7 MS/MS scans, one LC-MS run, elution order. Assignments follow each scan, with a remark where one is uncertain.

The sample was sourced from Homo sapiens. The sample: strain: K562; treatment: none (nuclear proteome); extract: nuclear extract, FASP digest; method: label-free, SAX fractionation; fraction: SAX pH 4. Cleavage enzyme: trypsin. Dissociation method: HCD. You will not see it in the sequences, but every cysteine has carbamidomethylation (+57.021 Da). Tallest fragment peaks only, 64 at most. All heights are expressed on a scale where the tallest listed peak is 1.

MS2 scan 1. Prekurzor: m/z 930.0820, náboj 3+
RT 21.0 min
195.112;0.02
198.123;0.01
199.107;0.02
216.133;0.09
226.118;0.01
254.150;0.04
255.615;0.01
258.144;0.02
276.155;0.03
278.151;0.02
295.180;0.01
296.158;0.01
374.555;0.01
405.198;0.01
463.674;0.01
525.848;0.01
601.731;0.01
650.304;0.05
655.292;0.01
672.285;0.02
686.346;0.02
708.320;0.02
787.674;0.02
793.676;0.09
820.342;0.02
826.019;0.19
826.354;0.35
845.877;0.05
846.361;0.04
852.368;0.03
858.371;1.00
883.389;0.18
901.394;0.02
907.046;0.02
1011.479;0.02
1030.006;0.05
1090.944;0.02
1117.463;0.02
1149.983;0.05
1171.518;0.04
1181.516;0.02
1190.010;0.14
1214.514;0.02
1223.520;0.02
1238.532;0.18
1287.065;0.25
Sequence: SKPPPTYESEEEDKCKPMSYEEK
Estimated probability: 0.99
Residues the ladder does not order: S1-K2, Y7-S9, E10-D13, P17-M18, S19-Y20, E22-K23
Peak annotations:
- y(2), 276.155
- y(3), 405.198
- y(5), 655.292
- y(7), 883.389
- y(8), 1011.479
- y(9), 1171.518
- y(10)++, 650.304
- y(14)++, 901.394
- y(17)++, 1090.944
- y(19)++, 1190.010
- y(20)++, 1238.532
- y(20)+++, 826.019
- y(21)++, 1287.065
- y(21)+++, 858.371
- b(2), 216.133
- b(5)++, 254.150
- y(2)-H2O, 258.144
- b(2)-H2O, 198.123
- b(2)-NH3, 199.107
- b(3)-H2O, 295.180
- b(3)-NH3, 296.158
- y(20)+++ M+1, 826.354

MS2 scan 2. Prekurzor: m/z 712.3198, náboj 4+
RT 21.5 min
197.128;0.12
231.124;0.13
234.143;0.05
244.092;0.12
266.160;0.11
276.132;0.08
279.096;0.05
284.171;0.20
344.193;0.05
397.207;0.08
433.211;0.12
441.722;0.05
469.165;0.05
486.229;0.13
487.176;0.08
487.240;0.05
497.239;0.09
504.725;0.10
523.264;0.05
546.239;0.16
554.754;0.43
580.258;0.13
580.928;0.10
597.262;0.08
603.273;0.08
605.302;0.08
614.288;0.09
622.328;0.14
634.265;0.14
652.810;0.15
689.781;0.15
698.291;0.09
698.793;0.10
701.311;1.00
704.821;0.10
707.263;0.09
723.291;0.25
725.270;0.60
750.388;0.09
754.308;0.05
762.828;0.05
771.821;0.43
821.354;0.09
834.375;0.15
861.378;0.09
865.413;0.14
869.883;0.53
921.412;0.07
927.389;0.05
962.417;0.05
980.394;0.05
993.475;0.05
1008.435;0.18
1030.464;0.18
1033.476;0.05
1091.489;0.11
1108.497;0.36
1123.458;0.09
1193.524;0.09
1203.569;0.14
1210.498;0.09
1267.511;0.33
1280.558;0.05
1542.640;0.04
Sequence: KHQEVQDQDPVFQGSDSSGYQSDHK
Estimated probability: 0.99
Residues the ladder does not order: K1-H2, Q3-E4, G19-Y20, S22-D23, H24-K25
Peak annotations:
- y(2), 284.171
- y(4), 486.229
- y(5), 614.288
- y(7), 834.375
- y(8), 921.412
- y(9), 1008.435
- y(9)++, 504.725
- y(10), 1123.458
- y(11), 1210.498
- y(12), 1267.511
- y(12)++, 634.265
- y(13)++, 698.291
- y(14), 1542.640
- y(14)++, 771.821
- y(15)++, 821.354
- y(16)++, 869.883
- y(16)+++, 580.258
- y(17)++, 927.389
- b(2), 266.160
- b(4), 523.264
- b(5), 622.328
- b(6), 750.388
- b(7), 865.413
- b(7)++, 433.211
- b(8), 993.475
- b(8)++, 497.239
- b(9), 1108.497
- b(9)++, 554.754
- b(10)++, 603.273
- b(11)++, 652.810
- y(5)-NH3, 597.262
- y(13)-NH3++, 689.781
- y(14)-H2O++, 762.828
- y(16)-NH3++, 861.378
- b(5)-NH3, 605.302
- b(9)-NH3++, 546.239
- int. PV, 197.128
- int. QD, 244.092
- int. FQ, 276.132
- int. PVF, 344.193
- int. QDQD, 487.176
- y(13)++ M+1, 698.793

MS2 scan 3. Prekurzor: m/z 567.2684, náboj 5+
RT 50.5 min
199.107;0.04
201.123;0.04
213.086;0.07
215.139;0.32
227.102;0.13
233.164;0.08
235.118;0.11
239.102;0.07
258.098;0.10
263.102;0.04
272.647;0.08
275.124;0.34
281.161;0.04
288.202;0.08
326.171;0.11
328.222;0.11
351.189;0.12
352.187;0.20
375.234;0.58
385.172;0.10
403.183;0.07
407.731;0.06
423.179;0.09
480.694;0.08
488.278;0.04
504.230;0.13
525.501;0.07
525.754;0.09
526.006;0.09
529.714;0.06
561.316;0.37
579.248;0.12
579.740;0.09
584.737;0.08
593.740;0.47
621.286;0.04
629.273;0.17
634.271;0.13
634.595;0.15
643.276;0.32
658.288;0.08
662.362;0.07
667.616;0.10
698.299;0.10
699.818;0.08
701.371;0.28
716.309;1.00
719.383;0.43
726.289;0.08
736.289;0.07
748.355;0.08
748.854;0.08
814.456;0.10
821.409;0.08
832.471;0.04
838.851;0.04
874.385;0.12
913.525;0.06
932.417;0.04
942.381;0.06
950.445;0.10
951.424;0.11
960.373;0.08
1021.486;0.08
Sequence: HHQTPDPHQEEN[Deamidated]HSPEVIGTWSLR
Estimated probability: 0.65
Other contenders: HHQTPDPHQ[Deamidated]EENHSPEVIGTWSLR (0.25); HHQTPDPHQEENHSPEVIGTWSLR picked at isotope +1 (0.10)
Peak annotations (first sequence):
- y(2), 288.202
- y(3), 375.234
- y(4), 561.316
- y(4)++, 281.161
- y(5), 662.362
- y(6), 719.383
- y(7), 832.471
- b(2), 275.124
- b(3), 403.183
- b(4), 504.230
- b(6), 716.309
- b(12)++, 726.289
- b(16)+++, 634.595
- b(17)+++, 667.616
- y(4)-NH3++, 272.647
- y(6)-H2O, 701.371
- y(6)-H2O++, 351.189
- y(7)-H2O, 814.456
- y(7)-H2O++, 407.731
- y(8)-H2O, 913.525
- b(3)-H2O, 385.172
- b(6)-H2O, 698.299
- b(8)-H2O, 932.417
- b(16)-H2O++, 942.381
- int. TP, 199.107
- int. SL, 201.123
- int. PD, 213.086
- int. PE, 227.102
- int. PH, 235.118
- int. PEV, 326.171
- int. PHQEEN[Deamidated], 736.289

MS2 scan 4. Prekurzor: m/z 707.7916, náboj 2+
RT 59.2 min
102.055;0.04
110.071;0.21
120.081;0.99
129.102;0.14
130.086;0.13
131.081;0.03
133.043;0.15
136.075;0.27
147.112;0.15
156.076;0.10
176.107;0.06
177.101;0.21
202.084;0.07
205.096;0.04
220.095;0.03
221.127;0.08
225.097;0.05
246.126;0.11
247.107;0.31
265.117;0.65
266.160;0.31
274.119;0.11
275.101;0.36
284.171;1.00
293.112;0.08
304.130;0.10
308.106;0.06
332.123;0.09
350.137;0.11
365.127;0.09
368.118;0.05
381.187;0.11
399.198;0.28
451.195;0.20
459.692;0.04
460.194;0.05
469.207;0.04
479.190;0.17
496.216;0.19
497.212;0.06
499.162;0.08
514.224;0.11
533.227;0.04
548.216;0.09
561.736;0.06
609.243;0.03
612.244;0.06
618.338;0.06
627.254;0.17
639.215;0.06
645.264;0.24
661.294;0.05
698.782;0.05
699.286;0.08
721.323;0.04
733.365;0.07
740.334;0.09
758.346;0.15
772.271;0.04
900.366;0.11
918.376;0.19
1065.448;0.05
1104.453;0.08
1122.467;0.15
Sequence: EYGFCIMDN[Deamidated]HK
Estimated probability: 0.99
Residues the ladder does not order: E1-Y2
Peak annotations:
- y(1), 147.112
- y(2), 284.171
- y(3), 399.198
- y(4), 514.224
- y(5), 645.264
- y(6), 758.346
- y(7), 918.376
- y(7)++, 459.692
- y(8), 1065.448
- y(8)++, 533.227
- y(9), 1122.467
- y(9)++, 561.736
- b(2), 293.112
- b(3), 350.137
- y(1)-H2O, 129.102
- y(1)-NH3, 130.086
- y(2)-H2O, 266.160
- y(3)-H2O, 381.187
- y(4)-H2O, 496.216
- y(5)-H2O, 627.254
- y(6)-H2O, 740.334
- y(7)-H2O, 900.366
- y(9)-H2O, 1104.453
- b(2)-H2O, 275.101
- b(3)-H2O, 332.123
- b(4)-H2O, 479.190
- a(1), 102.055
- a(2), 265.117
- parent-H2O++, 698.782
- int. GF-CO, 177.101
- int. GF, 205.096
- int. CI-CO, 246.126
- int. CI, 274.119
- int. FC, 308.106
- int. GFC, 365.127
- int. DN[Deamidated]H, 368.118
- int. MDN[Deamidated]H, 499.162
- immonium H, 110.071
- immonium F, 120.081
- immonium C(cam), 133.043
- immonium Y, 136.075
- parent-H2O++ M+1, 699.286

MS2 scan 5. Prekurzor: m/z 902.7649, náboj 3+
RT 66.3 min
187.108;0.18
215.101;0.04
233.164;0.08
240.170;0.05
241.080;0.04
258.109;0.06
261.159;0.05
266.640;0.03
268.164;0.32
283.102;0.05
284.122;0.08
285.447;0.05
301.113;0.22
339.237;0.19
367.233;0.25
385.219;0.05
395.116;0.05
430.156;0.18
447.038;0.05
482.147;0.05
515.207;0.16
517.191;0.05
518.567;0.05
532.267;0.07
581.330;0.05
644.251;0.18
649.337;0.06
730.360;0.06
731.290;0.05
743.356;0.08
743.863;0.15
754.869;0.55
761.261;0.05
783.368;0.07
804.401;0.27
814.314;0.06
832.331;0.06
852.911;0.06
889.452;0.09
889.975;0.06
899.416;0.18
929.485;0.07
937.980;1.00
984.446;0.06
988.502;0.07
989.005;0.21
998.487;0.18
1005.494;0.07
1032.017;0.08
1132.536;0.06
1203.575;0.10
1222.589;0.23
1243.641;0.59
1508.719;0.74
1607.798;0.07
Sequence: DVN[Deamidated]GQESTPGIVPDAVQVHTEEQQK
Estimated probability: 0.80
Other contenders: DVNGQ[Deamidated]ESTPGIVPDAVQVHTEEQQK (0.10)
Positional isomers that this scan does not fully resolve.
Peak annotations (first sequence):
- y(4), 532.267
- y(4)++, 266.640
- y(7), 899.416
- y(8), 998.487
- y(13), 1508.719
- y(13)++, 754.869
- y(14), 1607.798
- y(14)++, 804.401
- y(16)++, 889.452
- y(17)++, 937.980
- y(18)++, 988.502
- y(19)++, 1032.017
- b(2), 215.101
- b(5), 515.207
- b(6), 644.251
- b(7), 731.290
- b(8), 832.331
- y(3)-H2O, 385.219
- b(8)-H2O, 814.314
- a(2), 187.108
- int. QE, 258.109
- int. PGI, 268.164
- int. PDA, 284.122
- int. N[Deamidated]GQ, 301.113
- int. PGIV, 367.233
- int. N[Deamidated]GQE, 430.156

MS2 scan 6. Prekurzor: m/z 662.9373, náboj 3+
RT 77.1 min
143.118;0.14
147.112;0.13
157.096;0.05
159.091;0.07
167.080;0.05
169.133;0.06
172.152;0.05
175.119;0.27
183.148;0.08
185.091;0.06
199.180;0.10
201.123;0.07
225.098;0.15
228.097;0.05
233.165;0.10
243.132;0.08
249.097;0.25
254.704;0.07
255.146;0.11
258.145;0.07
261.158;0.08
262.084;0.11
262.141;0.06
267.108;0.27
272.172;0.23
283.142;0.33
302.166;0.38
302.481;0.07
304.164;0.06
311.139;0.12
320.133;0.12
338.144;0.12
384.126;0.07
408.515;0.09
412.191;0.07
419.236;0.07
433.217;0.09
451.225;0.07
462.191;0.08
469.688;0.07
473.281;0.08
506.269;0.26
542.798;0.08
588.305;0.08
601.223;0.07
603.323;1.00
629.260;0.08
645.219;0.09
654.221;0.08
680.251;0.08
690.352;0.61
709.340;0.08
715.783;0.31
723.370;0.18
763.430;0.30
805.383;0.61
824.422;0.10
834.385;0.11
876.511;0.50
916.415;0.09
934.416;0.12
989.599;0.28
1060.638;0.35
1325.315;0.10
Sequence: FYTCGYCTEDSPSFPR
Estimated probability: 0.99
Residues the ladder does not order: F1-Y2, C4-T8
Peak annotations:
- y(1), 175.119
- y(2), 272.172
- y(3), 419.236
- y(4), 506.269
- y(5), 603.323
- y(5)++, 302.166
- y(6), 690.352
- y(7), 805.383
- y(8), 934.416
- b(2), 311.139
- b(3), 412.191
- y(2)-NH3, 255.146
- y(8)-H2O, 916.415
- a(2), 283.142
- int. SP-CO, 157.096
- int. SP-H2O, 167.080
- int. SP, 185.091
- int. TC, 262.084

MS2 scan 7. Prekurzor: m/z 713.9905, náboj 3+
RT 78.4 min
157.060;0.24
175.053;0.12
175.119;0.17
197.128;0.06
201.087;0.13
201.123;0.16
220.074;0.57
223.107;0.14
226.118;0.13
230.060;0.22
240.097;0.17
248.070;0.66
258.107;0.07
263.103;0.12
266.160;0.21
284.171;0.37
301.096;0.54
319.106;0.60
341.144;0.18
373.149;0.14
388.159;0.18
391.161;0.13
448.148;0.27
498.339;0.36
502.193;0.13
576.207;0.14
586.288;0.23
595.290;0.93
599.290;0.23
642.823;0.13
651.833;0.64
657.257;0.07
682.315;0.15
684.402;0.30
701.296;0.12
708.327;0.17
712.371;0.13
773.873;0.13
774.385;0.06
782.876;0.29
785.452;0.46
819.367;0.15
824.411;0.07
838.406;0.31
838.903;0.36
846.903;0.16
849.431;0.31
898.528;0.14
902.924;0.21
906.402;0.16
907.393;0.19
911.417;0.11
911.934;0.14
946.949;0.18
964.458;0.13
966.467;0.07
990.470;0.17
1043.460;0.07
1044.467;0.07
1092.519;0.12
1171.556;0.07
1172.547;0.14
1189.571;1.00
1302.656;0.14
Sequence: CSAEQFDLPQDHLWEHK
Estimated probability: 0.99
Residues the ladder does not order: F6-D7, W14-E15, H16-K17
Peak annotations:
- y(2), 284.171
- y(4), 599.290
- y(5), 712.371
- y(6), 849.431
- y(7), 964.458
- y(8), 1092.519
- y(9), 1189.571
- y(9)++, 595.290
- y(10), 1302.656
- y(10)++, 651.833
- y(12)++, 782.876
- y(13)++, 846.903
- y(14)++, 911.417
- y(15)++, 946.949
- y(16)++, 990.470
- b(2), 248.070
- b(3), 319.106
- b(4), 448.148
- b(5), 576.207
- y(2)-H2O, 266.160
- y(9)-H2O, 1171.556
- y(9)-NH3, 1172.547
- y(9)-H2O++, 586.288
- y(10)-H2O++, 642.823
- y(12)-H2O++, 773.873
- y(13)-NH3++, 838.406
- y(14)-NH3++, 902.924
- b(2)-H2O, 230.060
- b(3)-H2O, 301.096
- a(2), 220.074
- int. AE, 201.087
- int. PQ, 226.118
- int. EQ-H2O, 240.097
- int. EQ, 258.107
- int. FD, 263.103
- int. PQD, 341.144
- int. QFD, 391.161
- y(13)-NH3++ M+1, 838.903